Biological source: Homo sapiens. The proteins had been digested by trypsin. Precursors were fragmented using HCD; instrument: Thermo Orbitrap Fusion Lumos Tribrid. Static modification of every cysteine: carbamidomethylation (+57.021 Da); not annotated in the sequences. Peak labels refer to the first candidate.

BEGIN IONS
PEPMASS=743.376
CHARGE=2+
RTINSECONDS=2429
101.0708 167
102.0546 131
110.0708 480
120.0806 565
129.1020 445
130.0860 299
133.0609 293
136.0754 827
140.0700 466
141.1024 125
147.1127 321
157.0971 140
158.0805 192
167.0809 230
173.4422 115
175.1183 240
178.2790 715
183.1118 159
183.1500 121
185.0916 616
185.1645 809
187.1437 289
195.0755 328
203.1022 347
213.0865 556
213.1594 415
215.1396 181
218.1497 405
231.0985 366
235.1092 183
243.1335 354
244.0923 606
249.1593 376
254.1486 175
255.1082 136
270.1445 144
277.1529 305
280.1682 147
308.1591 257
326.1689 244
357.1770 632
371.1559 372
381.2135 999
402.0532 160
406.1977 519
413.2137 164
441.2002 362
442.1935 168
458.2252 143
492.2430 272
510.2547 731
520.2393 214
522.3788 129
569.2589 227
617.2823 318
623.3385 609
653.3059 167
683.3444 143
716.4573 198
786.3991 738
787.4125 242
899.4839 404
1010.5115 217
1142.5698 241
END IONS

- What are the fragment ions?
  101.0708 imm Q, 102.0546 a1, 129.1020 y1-H2O, 130.0860 y1-NH3, 136.0754 imm Y, 147.1127 y1, 203.1022 a2, 213.0865 b2-H2O, 218.1497 y2, 231.0985 b2, 326.1689 b3-H2O, 357.1770 int IDQ, 381.2135 y3, 406.1977 int YLE, 441.2002 b4-H2O, 458.2252 int TIDQ, 492.2430 y4-H2O, 510.2547 y4, 520.2393 int DQLY, 569.2589 b5-H2O, 623.3385 y5, 786.3991 y6, 899.4839 y7, 1010.5115 y8-NH3, 1142.5698 y9

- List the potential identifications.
  ETIDQLYLEYAK (secure)

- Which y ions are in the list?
  y1, y2, y3, y4, y5, y6, y7 and y9.

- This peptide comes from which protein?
  Alpha-actinin-1 (ACTN1, P12814), residues 505 to 516.

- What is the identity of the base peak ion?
  The m/z 381.2135 peak is y3, meaning the last 3 residues (YAK), charge 1+.